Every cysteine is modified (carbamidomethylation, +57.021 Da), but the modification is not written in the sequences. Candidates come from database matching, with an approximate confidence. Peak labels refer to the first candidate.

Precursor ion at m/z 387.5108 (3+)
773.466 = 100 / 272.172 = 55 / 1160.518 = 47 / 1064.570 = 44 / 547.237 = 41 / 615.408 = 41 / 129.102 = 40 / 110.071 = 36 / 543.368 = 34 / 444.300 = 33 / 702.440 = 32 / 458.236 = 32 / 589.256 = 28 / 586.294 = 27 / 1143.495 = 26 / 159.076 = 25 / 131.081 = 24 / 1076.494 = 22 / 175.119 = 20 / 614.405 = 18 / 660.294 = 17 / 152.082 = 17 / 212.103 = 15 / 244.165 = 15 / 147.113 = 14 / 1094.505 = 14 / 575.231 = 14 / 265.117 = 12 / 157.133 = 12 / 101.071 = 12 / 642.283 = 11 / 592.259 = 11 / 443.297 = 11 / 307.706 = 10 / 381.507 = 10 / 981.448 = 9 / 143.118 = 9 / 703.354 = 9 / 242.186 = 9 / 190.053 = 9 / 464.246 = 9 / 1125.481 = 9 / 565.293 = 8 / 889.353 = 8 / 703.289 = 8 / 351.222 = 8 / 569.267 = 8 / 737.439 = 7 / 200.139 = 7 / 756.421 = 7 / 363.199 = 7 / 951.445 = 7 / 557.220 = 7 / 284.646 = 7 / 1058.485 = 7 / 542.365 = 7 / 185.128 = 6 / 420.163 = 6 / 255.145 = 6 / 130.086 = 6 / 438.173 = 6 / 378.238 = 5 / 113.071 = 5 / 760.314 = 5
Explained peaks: {"272.172": "y2", "1160.518": "prec", "175.119": "y1", "660.294": "y5", "212.103": "b2-H2O", "265.117": "y4-NH3 2+", "101.071": "a1", "381.507": "prec-H2O 3+", "889.353": "b8", "255.145": "y2-NH3"}
Possible identities:
1. QTSSPNCNPR (0.90)
Modified residues: only the fixed ones | Formula: C44H73N17O18S | Calculated mass: 1159.5040 Da | Error: +5.6 ppm | Intensity explained: 18% | Bond coverage: 3 of 9 | From protein: Swi5-dependent recombination DNA repair protein 1 homolog (LOC107786813, A0A1S3ZHL0) | Position in protein: 5-14 | Precursor neutral mass: 1159.511 Da

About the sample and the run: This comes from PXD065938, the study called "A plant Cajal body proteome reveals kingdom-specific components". The material is from Nicotiana benthamiana. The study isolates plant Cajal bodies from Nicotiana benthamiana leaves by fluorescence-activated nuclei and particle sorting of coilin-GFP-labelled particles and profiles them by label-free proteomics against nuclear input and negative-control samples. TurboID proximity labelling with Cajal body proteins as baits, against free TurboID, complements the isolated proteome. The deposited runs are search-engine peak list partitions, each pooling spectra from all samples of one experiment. The proteins had been digested by trypsin. The peak lists were processed by MaxQuant, which moves fragments of known charge to their 1+ m/z.